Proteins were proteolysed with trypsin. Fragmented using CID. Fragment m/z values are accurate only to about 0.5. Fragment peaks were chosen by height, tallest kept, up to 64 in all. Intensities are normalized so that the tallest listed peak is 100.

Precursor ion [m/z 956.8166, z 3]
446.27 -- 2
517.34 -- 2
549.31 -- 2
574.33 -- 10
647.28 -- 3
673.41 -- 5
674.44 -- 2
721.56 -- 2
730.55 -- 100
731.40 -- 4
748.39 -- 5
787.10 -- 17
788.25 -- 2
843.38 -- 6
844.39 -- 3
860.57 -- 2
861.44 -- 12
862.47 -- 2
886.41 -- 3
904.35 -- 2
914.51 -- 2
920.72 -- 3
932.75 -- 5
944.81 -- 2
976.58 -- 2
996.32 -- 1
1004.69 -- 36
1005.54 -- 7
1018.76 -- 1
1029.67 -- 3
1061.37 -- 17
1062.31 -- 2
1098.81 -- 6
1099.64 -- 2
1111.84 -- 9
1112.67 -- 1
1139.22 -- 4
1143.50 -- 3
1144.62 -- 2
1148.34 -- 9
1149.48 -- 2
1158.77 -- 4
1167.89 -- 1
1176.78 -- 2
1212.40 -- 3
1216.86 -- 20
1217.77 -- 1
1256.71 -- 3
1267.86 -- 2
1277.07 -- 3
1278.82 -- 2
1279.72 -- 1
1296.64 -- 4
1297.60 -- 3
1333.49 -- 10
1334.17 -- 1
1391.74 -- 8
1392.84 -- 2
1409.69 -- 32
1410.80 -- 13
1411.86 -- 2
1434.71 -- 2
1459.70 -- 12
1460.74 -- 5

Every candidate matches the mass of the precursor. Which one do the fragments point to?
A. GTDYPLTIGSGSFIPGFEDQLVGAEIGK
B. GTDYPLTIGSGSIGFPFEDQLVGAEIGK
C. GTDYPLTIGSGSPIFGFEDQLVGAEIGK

The answer is A. Counting the matched b and y ions gives 26 for A, 21 for B and 21 for C.

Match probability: 99%
Matched peaks:
446.27: y4+
517.34: y5+
574.33: y6+
647.28: b6+
673.41: y7+
674.44: y7+ 13C
730.55: y14++
748.39: b7+
787.10: y15++
843.38: b8-H2O+
844.39: b8-H2O+ 13C
861.44: b8+
862.47: b8+ 13C
914.51: y9+
932.75: y18++
1004.69: y20++
1005.54: b10+
1029.67: y10+
1061.37: y21++
1111.84: y22++
1139.22: b22-H2O++
1148.34: b22++
1158.77: y11+
1176.78: b23++
1216.86: y24++
1296.64: b13+
1297.60: b13+ 13C
1333.49: b26++
1391.74: b14-H2O+
1392.84: b14-H2O+ 13C
1409.69: b14+
1410.80: b14+ 13C
1459.70: y14+
1460.74: y14+ 13C